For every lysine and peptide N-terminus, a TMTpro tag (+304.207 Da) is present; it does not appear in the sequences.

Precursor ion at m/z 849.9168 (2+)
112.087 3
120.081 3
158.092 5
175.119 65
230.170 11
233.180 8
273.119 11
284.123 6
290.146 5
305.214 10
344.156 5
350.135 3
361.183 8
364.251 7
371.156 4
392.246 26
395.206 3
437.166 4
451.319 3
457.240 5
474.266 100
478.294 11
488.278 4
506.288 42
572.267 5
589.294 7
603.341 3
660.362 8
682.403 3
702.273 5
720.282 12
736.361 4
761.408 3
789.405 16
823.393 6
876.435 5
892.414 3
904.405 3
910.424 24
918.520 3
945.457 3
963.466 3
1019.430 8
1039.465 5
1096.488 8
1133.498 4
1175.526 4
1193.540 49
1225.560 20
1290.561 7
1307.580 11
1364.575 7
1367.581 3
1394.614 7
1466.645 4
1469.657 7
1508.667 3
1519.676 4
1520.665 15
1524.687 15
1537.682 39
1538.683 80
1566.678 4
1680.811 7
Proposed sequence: SNPGESSFDLADR [99%]
Formula: C65[13C]7H112N18[15N]2O27
Calculated monoisotopic mass: 1697.8181 Da
Precursor error: +0.5 ppm
Bonds covered: 12 of 12
Taxon: Mus musculus
Observed mass: 1697.819 Da
Assigned peaks: [(474.266, "y4+"), (175.119, "y1+"), (1193.540, "y11+"), (506.288, "b2+"), (392.246, "b1+"), (910.424, "y8+"), (1225.560, "b9+"), (789.405, "b5+"), (273.119, "y2-NH3+"), (478.294, "a2+"), (1307.580, "y12+"), (305.214, "cleaved tag"), (1096.488, "y10+"), (361.183, "y3+"), (660.362, "b4+"), (1290.561, "y12-NH3+"), (589.294, "y5+"), (364.251, "a1+"), (284.123, "PGE internal"), (823.393, "y7+"), (344.156, "y3-NH3+"), (1039.465, "y9+"), (572.267, "y5-NH3+"), (290.146, "y2+"), (158.092, "y1-NH3+"), (876.435, "b6+"), (457.240, "y4-NH3+"), (1175.526, "y11-H2O+"), (488.278, "b2-H2O+"), (437.166, "SSFD internal"), (736.361, "y6+"), (371.156, "PGES internal"), (120.081, "imm F"), (963.466, "b7+"), (945.457, "b7-H2O+"), (350.135, "SFD internal"), (761.408, "a5+"), (892.414, "y8-H2O+"), (112.087, "imm R-NH3"), (603.341, "b3+")]

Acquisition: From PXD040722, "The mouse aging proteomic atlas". Sample organism: Mus musculus. Recorded for this sample: strain: C57BL/6J; genotype: wild type; mixed in run: ages 6, 15, 24 and 30 months. Proteolysis was carried out with trypsin. Instrument = Orbitrap Fusion Lumos.